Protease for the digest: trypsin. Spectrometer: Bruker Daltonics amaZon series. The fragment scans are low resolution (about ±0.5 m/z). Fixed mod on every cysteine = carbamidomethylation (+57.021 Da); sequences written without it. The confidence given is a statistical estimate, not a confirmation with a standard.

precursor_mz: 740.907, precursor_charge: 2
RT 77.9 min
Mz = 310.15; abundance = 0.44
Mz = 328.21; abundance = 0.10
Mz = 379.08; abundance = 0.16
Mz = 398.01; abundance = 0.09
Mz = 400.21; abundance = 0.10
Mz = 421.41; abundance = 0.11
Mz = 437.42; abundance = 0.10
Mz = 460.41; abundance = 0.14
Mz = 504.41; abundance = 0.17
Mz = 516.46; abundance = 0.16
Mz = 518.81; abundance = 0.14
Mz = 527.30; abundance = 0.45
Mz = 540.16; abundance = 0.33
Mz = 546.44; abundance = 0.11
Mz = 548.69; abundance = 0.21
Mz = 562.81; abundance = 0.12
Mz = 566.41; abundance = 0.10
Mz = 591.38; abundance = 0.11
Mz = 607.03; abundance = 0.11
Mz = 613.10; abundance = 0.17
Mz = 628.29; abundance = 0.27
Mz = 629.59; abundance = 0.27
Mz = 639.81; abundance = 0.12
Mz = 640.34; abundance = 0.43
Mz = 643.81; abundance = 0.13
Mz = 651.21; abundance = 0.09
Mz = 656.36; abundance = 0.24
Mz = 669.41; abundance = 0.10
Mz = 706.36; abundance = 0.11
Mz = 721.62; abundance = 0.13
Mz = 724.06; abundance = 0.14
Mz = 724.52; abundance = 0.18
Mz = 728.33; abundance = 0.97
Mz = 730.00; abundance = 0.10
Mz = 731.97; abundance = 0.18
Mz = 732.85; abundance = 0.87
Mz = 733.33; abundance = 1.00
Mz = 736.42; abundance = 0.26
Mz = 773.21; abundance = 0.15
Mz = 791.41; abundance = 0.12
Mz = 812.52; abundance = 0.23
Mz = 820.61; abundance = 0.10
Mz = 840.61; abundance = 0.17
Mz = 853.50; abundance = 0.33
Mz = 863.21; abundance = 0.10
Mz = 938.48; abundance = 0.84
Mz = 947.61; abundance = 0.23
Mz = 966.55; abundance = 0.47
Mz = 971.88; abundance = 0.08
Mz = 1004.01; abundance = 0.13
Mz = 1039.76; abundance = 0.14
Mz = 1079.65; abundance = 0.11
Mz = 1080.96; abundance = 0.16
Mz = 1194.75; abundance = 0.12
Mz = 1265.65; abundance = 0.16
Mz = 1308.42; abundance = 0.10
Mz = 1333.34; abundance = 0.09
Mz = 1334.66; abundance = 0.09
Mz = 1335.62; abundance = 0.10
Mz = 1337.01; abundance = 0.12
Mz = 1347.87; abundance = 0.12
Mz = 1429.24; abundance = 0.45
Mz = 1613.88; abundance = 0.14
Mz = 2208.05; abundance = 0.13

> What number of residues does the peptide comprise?
It has 13 residues.

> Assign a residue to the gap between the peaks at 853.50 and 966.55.
The peaks are 113.05 apart, matching leucine or isoleucine (L/I) with residue mass 113.08.

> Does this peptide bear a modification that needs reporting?
None to report.

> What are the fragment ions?
310.15 → y2
540.16 → y4
628.29 → b6
651.21 → y5-H2O
669.41 → y5
731.97 → precursor-H2O^2+
732.85 → precursor-NH3^2+
812.52 → b8
853.50 → y7
966.55 → y8
1079.65 → y9
1194.75 → y10
1265.65 → y11
1334.66 → b12

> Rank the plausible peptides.
SKADLLLAETEYK
Estimated probability: 99%

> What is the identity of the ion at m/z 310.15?
m/z 310.15 is y2: the last 2 residues (YK), charge 1+.

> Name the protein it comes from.
Bifunctional purine biosynthesis protein dimain-containing protein (dnm_008580, A0A975GKT1), residues 242 to 254.

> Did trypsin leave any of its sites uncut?
Yes; the enzyme missed 1, after K2.

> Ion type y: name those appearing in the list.
y2, y4, y5, y7, y8, y9, y10 and y11.